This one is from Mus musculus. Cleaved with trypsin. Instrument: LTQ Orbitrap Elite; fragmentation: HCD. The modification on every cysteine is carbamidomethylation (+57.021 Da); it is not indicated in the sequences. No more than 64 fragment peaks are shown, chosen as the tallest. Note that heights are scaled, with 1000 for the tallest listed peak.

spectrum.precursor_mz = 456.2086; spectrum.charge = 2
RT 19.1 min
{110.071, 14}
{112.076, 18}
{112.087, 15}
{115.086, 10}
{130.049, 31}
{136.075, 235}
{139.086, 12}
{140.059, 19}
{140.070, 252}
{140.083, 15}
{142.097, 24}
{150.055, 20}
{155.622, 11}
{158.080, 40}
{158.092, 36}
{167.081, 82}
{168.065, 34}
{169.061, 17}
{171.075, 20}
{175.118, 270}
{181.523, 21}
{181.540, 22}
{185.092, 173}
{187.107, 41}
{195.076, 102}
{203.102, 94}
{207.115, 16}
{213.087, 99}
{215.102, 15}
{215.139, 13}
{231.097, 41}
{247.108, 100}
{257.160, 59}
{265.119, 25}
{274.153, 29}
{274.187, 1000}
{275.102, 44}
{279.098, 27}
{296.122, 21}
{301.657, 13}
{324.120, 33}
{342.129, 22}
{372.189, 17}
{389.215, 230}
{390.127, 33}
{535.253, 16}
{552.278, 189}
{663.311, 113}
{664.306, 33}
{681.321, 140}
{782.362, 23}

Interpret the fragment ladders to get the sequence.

Precursor: m/z 456.2086; charge: 2+; neutral mass: 910.403 Da.

The y ions, taken from the C-terminus, build up from water plus a proton (19.018):
y1 175.118: +156.100 = R
y2 274.187: +99.069 = V
y3 389.215: +115.028 = D
y4 552.278: +163.063 = Y
y5 681.321: +129.043 = E
y6 782.362: +101.041 = T
Last y -> MH+ (whole peptide): 129.05 = E

So the match is ETEYDVR, and its mass works out to 910.403 Da.

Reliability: 99%
Explained peaks: y1+ +R = 175.118, y2+ +V = 274.187, y3+ +D = 389.215, y4+ +Y = 552.278, y5+ +E = 681.321, y6+ +T = 782.362, b2+ +ET = 231.097, y1-NH3+ = 158.092, y2-NH3+ = 257.160, y3-NH3+ = 372.189, y4-NH3+ = 535.253, y5-H2O+ = 663.311, b2-H2O+ = 213.087, b3-H2O+ = 342.129, a2+ = 203.102, int. DV-CO = 187.107, int. DV = 215.102, int. YD = 279.098, immonium R-NH3 = 112.087, immonium Y = 136.075